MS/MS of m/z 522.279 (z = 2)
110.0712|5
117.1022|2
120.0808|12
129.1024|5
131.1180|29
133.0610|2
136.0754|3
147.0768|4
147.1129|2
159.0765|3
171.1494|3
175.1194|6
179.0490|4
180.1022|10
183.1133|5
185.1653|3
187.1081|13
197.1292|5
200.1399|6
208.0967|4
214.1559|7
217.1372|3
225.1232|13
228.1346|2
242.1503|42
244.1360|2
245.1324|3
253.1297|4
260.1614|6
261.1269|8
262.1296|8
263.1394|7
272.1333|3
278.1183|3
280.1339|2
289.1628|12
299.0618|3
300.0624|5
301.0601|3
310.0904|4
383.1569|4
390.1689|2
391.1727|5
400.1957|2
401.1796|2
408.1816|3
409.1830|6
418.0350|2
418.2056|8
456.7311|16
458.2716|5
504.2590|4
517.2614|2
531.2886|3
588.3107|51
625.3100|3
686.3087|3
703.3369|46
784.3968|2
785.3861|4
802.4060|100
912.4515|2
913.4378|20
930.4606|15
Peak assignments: 175.1194 is y1+ +R; 289.1628 is y2+ +N; 418.2056 is y3+ +E; 531.2886 is y4+ +L; 588.3107 is y5+ +G; 703.3369 is y6+ +D; 802.4060 is y7+ +V; 930.4606 is y8+ +Q; 242.1503 is b2+ +IQ; 272.1333 is y2-NH3+; 400.1957 is y3-H2O+; 401.1796 is y3-NH3+; 686.3087 is y6-NH3+; 784.3968 is y7-H2O+; 785.3861 is y7-NH3+; 912.4515 is y8-H2O+; 913.4378 is y8-NH3+; 456.7311 is y8-H2O++; 225.1232 is b2-NH3+; 214.1559 is a2+; 200.1399 is internal-QV-CO; 228.1346 is internal-QV
Peptide call: IQVDGLENR
Confidence: 99%
Other candidates: -
Elemental formula: C43H74N14O16; Calculated monoisotopic mass: 1042.5407 Da; Explained intensity: 63%; Cleavages seen: 8 of 8; Taxon: Danio rerio; Residues whose order the peaks leave open: none

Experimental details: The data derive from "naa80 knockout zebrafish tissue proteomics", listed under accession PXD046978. Biological source: Danio rerio. Peptides were produced with trypsin as the protease. Acquisition details: instrument Orbitrap Exploris 480, fragmentation HCD.